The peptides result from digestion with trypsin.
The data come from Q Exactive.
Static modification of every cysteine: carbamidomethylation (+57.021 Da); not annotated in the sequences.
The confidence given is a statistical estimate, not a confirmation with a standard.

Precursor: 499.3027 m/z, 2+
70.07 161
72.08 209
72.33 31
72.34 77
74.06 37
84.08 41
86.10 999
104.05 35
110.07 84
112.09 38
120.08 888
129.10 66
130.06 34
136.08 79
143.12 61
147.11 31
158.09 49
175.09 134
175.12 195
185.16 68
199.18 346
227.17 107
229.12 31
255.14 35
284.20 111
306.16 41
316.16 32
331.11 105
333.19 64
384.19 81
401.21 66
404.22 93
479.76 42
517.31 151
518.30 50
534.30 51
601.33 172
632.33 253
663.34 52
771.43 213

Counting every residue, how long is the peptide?
The peptide has 9 residues.

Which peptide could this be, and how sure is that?
LLGITVPER
Assignment confidence: near certain, 98%

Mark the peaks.
y(1) = 175.12 | y(3) = 401.21 | y(5) = 601.33 | y(7) = 771.43 | b(2) = 227.17 | b(3) = 284.20 | y(1)-NH3 = 158.09 | y(3)-NH3 = 384.19 | a(2) = 199.18 | immonium P = 70.07 | immonium V = 72.08 | immonium T = 74.06 | immonium L/I = 86.10 | immonium R-NH3 = 112.09

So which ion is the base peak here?
Ion immonium L/I is the peak at m/z 86.10: the immonium ion of leucine or isoleucine.